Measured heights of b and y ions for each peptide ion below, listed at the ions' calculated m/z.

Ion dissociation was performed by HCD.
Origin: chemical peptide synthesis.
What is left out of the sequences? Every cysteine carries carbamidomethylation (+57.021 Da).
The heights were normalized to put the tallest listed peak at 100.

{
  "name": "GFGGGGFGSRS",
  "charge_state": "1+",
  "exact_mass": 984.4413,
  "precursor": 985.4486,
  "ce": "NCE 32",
  "m_z": [205.097,262.119,262.151,319.140,376.162,406.204,433.183,553.273,580.251,610.294,637.273,667.316,724.337,781.359,880.406,928.427],
  "intensity": [11,16,12,18,25,19,30,15,16,12,8,10,19,11,100,9],
  "assignment": ["b2","b3","y2","b4","b5","y4","b6","y5","b7","y6","b8","y7","y8","y9","b10","y10"]
}

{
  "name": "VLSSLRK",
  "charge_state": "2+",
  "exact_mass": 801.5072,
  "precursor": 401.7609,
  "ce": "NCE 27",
  "m_z": [147.113,213.160,252.169,295.685,300.192,303.214,352.227,416.298,503.330,590.362,656.409,703.446],
  "intensity": [8,18,1,7,1,1,15,1,9,100,1,18],
  "assignment": ["y1","b2","y4 2+","y5 2+","b3","y2","y6 2+","y3","y4","y5","b6","y6"]
}

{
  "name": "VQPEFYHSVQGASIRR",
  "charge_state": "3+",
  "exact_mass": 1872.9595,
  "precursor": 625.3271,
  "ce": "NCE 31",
  "m_z": [175.119,228.134,487.281,555.810,637.342,710.876,775.397,823.924,973.554],
  "intensity": [3,13,2,4,5,10,4,100,1],
  "assignment": ["y1","b2","y9 2+","y10 2+","y11 2+","y12 2+","y13 2+","y14 2+","y9"]
}

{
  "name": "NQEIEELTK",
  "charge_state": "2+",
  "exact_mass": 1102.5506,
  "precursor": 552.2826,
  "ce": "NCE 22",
  "m_z": [147.113,243.109,248.160,361.245,366.711,372.151,431.232,485.235,490.287,495.261,614.278,619.330,732.414,743.321,856.405,861.456,957.452,989.515],
  "intensity": [8,89,12,7,1,29,1,10,12,17,3,40,52,2,2,100,2,1],
  "assignment": ["y1","b2","y2","y3","y6 2+","b3","y7 2+","b4","y4","y8 2+","b5","y5","y6","b6","b7","y7","b8","y8"]
}

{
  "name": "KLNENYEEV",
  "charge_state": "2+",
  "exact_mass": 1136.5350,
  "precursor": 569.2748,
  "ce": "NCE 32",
  "m_z": [118.086,242.186,247.129,300.161,356.229,376.171,381.693,485.272,599.315,762.378,891.421,1020.463],
  "intensity": [100,8,12,3,16,2,3,21,49,73,74,40],
  "assignment": ["y1","b2","y2","b5 2+","b3","y3","b6 2+","b4","b5","b6","b7","b8"]
}

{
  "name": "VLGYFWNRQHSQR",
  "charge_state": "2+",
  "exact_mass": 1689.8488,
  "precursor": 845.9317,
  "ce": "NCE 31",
  "m_z": [175.119,213.160,270.181,303.178,390.210,433.245,463.239,527.268,629.813,655.327,694.847,739.855,758.876,766.392,796.397,880.435,1036.536,1164.595,1301.654,1388.686,1516.744],
  "intensity": [100,29,41,16,28,11,8,33,12,33,6,6,19,12,17,6,13,16,15,8,25],
  "assignment": ["y1","b2","b3","y2","y3","b4","y7 2+","y4","y9 2+","y5","b11 2+","y11 2+","b12 2+","b6","y12 2+","b7","b8","b9","b10","b11","b12"]
}

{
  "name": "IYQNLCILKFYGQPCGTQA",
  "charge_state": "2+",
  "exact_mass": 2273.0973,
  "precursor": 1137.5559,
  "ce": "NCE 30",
  "m_z": [218.114,277.155,319.161,376.183,405.213,519.256,536.213,632.340,633.266,685.332,761.325,792.371,818.346,821.427,905.455,981.409,1018.539,1128.478,1146.634,1256.573,1293.702,1369.657,1456.766,1482.741,1513.787,1641.846,1755.856],
  "intensity": [9,7,3,2,8,16,5,14,100,2,1,8,1,1,9,1,5,2,1,6,5,4,3,2,1,3,1],
  "assignment": ["y2","b2","y3","y4","b3","b4","y5","b5","y6","y12 2+","y7","b6","y8","b13 2+","b7","y9","b8","y10","b9","y11","b10","y12","b11","y13","b12","b13","y15"]
}